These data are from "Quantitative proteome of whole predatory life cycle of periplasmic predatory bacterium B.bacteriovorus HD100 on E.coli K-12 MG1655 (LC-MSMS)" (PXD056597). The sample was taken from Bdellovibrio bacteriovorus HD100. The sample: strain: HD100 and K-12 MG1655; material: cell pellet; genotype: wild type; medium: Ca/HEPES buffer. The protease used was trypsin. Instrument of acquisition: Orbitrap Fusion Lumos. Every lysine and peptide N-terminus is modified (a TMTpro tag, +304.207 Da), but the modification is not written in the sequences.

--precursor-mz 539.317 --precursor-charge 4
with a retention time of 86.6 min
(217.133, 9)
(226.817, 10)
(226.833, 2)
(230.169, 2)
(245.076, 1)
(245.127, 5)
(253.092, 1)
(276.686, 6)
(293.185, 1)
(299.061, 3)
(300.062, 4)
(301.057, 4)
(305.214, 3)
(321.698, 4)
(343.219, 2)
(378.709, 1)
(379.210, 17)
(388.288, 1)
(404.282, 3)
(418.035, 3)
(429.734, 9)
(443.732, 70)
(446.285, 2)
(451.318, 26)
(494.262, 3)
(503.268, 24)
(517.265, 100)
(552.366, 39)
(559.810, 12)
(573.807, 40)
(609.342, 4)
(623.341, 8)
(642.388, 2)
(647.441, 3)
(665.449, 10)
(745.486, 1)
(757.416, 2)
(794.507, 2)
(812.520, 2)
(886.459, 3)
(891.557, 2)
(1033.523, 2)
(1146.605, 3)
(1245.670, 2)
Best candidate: VTHDEFLVPFLTK
Estimated confidence: high, 99%
PTMs: only the fixed ones; Formula: C90[13C]14H162N18[15N]4O26; Monoisotopic mass: 2153.2382 Da; Cleavages seen: 11 of 12; Protein: Aminoglycoside phosphotransferase domain-containing protein (Bd0154, Q6MRD4)
Annotated peaks: 451.318 (y1); 552.366 (y2); 276.686 (y2 2+); 665.449 (y3); 812.520 (y4); 404.282 (b1); 642.388 (b3); 321.698 (b3 2+); 757.416 (b4); 379.210 (b4 2+); 886.459 (b5); 443.732 (b5 2+); 1033.523 (b6); 517.265 (b6 2+); 1146.605 (b7); 573.807 (b7 2+); 1245.670 (b8); 623.341 (b8 2+); 647.441 (y3-H2O); 794.507 (y4-H2O); 891.557 (y5-H2O); 446.285 (y5-H2O 2+); 217.133 (int. PF-CO); 245.076 (int. DE); 245.127 (int. PF); 253.092 (int. HD); 305.214 (tag ion)